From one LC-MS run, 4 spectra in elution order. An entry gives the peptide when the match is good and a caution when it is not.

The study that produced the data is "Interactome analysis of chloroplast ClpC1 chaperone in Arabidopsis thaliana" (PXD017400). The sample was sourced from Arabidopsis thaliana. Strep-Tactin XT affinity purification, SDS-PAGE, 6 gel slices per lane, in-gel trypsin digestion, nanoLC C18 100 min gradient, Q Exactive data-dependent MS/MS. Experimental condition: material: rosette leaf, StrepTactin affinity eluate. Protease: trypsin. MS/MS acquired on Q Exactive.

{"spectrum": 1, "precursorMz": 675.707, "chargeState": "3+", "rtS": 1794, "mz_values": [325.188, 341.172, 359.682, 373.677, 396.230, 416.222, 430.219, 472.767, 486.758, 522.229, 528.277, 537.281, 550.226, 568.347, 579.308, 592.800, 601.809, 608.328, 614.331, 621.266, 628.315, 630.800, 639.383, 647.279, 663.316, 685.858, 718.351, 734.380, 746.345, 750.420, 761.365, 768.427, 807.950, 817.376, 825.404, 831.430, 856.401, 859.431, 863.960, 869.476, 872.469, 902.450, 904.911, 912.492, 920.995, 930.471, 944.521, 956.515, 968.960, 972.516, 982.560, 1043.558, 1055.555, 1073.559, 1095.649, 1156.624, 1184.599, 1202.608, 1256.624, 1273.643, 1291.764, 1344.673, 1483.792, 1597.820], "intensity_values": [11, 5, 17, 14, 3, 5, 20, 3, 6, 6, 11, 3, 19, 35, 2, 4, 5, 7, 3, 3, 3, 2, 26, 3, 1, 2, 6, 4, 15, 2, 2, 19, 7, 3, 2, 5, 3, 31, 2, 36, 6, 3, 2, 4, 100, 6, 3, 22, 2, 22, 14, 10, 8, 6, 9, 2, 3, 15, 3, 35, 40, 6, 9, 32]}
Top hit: IAPEEH(cam)PVLLTEAPLNPK, 40%; alternatively IAPEE(cam)HPVLLTEAPLNPK, 30%
Positional isomers that this scan does not fully resolve.
Fragment annotation (top candidate): {"568.347": "y5", "639.383": "y6", "768.427": "y7", "869.476": "y8", "982.560": "y9", "1095.649": "y10", "1291.764": "y12", "807.950": "y14++", "872.469": "y15++", "920.995": "y16++", "614.331": "y16+++", "956.515": "y17++", "930.471": "b8", "1043.558": "b9", "750.420": "y7-H2O", "863.960": "y15-NH3++", "325.188": "int(PLN)", "550.226": "int(PEEH(cam))", "647.279": "int(PEEH(cam)P)", "746.345": "int(PEEH(cam)PV)"}

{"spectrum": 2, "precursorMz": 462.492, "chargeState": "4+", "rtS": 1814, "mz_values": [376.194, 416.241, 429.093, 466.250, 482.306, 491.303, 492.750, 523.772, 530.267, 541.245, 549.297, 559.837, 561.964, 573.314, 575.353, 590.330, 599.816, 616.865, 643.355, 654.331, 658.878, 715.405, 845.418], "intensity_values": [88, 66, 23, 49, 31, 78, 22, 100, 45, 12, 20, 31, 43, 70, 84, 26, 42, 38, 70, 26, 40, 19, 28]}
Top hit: YLDEKTIFH(cam)LNPSGR, 40%
Fragment annotation: {"530.267": "y5", "643.355": "y6", "492.750": "y8++", "549.297": "y9++", "599.816": "y10++", "561.964": "y14+++"}

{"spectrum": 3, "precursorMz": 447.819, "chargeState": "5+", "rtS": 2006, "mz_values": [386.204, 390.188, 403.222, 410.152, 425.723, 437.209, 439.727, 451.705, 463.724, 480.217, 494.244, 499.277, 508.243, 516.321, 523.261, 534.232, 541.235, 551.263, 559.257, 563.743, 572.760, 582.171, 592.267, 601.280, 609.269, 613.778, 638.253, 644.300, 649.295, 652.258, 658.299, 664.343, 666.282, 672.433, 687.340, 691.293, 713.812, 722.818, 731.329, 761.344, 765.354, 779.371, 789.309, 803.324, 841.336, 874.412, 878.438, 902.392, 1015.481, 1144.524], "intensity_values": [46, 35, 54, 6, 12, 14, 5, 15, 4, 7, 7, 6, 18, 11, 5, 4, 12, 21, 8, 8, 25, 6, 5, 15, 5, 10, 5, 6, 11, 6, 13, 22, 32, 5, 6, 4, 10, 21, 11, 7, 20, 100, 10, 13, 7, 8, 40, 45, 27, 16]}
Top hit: LGEHNIDVLEGNEQFINAAK and an aluminium ion in place of three protons (+23.958 Da), position not fixed by the fragments, 90%
Fragment annotation: {"403.222": "y4", "516.321": "y5", "437.209": "b4", "551.263": "b5", "664.343": "b6", "803.324": "b7", "902.392": "b8", "451.705": "b8++", "1015.481": "b9", "508.243": "b9++", "1144.524": "b10", "572.760": "b10++", "601.280": "b11++", "658.299": "b12++", "722.818": "b13++", "386.204": "y4-NH3", "534.232": "b5-NH3", "592.267": "b11-H2O++", "649.295": "b12-H2O++", "713.812": "b13-H2O++", "523.261": "a5"}

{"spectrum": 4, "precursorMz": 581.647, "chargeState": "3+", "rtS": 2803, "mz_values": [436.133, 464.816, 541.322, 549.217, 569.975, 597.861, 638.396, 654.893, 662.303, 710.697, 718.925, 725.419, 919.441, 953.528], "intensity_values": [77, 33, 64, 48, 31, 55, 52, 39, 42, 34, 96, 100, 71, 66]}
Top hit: (fo)-YDEIIKEVSSYLKK, 90%
Fragment annotation: {"638.396": "y5", "725.419": "y6", "953.528": "y8", "541.322": "y9++", "597.861": "y10++", "718.925": "y12++", "436.133": "b3", "549.217": "b4", "662.303": "b5", "919.441": "b7"}